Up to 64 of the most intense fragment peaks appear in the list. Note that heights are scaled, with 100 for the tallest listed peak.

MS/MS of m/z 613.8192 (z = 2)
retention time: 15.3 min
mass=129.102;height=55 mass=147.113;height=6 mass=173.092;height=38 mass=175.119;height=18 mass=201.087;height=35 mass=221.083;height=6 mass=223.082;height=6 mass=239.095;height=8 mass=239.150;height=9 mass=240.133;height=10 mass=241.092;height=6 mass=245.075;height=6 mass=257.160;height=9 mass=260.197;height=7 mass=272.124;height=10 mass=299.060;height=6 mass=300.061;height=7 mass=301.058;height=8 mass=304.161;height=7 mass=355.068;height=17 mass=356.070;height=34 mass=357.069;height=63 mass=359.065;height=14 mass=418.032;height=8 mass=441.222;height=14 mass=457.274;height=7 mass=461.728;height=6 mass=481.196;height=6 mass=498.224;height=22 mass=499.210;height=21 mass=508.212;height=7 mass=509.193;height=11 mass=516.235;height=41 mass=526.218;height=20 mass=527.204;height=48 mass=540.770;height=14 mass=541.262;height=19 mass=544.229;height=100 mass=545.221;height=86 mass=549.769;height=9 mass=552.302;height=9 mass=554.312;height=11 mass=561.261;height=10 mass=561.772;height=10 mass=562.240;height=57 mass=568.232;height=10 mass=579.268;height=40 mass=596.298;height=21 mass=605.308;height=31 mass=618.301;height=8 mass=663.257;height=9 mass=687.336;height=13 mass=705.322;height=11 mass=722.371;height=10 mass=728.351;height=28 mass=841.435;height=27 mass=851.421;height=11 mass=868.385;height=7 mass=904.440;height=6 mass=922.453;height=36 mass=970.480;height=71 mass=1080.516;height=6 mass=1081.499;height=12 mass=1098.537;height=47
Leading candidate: KQELC[Propionamide]LHER
Conf.: 0.90
Calculated mass: 1225.6237 Da; Explained intensity: 26%; Cleavages seen: 8 of 8; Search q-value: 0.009; Measured neutral mass: 1225.624 Da; Residues the ladder does not order: none
Identified fragments:
- 175.119: y1
- 304.161: y2
- 441.222: y3
- 554.312: y4
- 728.351: y5
- 841.435: y6
- 970.480: y7
- 1098.537: y8
- 549.769: y8^2+
- 257.160: b2
- 1080.516: y8-H2O
- 1081.499: y8-NH3
- 540.770: y8-H2O^2+
- 541.262: y8-NH3^2+
- 239.150: b2-H2O
- 240.133: b2-NH3
- 605.308: prec-NH3^2+

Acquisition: The proteins had been digested by trypsin. Mass spectrometer: LTQ Orbitrap Elite. Fragmentation method: HCD.